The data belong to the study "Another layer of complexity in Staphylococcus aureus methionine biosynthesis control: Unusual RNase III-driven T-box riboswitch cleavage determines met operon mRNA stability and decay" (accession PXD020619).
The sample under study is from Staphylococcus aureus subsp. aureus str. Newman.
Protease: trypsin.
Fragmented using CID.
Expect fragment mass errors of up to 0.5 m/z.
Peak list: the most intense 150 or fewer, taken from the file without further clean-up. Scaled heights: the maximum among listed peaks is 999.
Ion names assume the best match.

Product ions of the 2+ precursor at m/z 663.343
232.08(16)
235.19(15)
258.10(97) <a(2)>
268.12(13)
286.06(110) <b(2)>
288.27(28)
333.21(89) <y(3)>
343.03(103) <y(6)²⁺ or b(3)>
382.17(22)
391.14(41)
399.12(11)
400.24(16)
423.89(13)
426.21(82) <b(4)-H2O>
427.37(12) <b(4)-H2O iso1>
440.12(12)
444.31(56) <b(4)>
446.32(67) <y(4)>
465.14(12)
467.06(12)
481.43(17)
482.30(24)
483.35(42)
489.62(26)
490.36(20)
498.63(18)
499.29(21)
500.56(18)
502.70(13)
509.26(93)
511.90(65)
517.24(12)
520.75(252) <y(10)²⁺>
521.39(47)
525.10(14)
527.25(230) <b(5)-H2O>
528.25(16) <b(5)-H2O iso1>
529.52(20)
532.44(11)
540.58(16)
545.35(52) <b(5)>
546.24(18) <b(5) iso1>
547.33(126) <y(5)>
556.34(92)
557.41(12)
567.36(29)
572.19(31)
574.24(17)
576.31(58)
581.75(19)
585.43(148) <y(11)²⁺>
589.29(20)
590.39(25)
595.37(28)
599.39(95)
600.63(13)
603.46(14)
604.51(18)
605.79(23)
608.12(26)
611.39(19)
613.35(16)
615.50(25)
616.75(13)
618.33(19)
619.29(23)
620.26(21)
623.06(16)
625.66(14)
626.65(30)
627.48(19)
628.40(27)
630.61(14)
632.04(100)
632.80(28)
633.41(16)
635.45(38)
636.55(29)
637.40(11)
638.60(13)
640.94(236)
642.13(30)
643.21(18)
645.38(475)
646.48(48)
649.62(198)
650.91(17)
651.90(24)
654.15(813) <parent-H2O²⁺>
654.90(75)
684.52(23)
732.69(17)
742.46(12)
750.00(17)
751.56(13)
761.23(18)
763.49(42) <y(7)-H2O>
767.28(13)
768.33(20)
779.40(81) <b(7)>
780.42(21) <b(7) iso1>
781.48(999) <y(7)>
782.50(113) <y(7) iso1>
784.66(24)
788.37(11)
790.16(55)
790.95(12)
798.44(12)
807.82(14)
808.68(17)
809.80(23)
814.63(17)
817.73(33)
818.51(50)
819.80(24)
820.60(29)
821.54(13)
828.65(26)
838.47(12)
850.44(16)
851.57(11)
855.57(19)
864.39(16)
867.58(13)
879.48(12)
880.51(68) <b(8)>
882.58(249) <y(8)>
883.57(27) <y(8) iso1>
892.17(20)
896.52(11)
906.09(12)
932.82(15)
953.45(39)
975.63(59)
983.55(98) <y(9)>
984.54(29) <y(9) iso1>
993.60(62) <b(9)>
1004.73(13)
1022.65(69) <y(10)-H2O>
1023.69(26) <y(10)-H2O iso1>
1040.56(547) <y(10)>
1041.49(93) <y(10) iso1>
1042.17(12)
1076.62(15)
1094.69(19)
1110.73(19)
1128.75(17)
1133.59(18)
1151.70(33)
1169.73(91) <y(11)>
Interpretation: (cam)-VEGTTPHTITGR - fairly high
Modifications: carbamidomethylation on the N-terminus; Source protein: Small ribosomal subunit protein uS5 (rpsE, A6QJ75); Protein's organism: Staphylococcus aureus; Residues the ladder does not order: P6-H7, T10-R12